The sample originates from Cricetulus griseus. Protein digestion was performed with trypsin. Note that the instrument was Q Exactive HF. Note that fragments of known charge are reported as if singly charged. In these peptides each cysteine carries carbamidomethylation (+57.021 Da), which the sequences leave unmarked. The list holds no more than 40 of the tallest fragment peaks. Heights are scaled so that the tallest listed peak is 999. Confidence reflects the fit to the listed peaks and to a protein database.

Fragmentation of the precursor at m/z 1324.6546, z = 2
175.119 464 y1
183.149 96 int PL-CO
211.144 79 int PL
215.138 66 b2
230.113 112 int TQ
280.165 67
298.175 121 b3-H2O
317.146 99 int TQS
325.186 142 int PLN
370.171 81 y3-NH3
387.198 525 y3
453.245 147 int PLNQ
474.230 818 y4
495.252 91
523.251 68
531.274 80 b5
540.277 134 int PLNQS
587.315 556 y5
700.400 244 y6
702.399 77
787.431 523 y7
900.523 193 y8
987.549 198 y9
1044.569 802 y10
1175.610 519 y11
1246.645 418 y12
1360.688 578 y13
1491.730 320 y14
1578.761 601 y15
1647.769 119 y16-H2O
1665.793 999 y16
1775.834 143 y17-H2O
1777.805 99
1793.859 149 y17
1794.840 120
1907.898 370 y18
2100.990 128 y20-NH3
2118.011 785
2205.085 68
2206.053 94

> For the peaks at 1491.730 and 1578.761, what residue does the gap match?
The spacing comes out at 87.031. That corresponds to serine (S), residue mass 87.032.

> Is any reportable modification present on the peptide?
No.

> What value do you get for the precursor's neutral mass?
Take the m/z, subtract 1.00728, multiply what remains by 2, and you get 2647.295 Da.

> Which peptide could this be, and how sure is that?
ITTQSPLNQSSMNAMGSLSILSPDR, probability 99%